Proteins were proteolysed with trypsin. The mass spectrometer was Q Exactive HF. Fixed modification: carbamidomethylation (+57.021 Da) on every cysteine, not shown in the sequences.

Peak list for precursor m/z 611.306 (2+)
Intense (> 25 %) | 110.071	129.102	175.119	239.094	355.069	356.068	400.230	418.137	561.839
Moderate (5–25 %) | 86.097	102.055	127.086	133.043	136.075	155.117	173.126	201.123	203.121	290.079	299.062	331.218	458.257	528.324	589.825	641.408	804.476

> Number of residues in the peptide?
Its length is 9 residues.

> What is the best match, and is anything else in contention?
CEQYLKPQR (prob. 99%)

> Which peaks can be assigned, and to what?
175.119 = y1, 400.230 = y3, 528.324 = y4, 641.408 = y5, 804.476 = y6, 290.079 = b2, 418.137 = b3, 458.257 = y7-NH3++, 133.043 = a1, 86.097 = immonium L/I, 102.055 = immonium E, 136.075 = immonium Y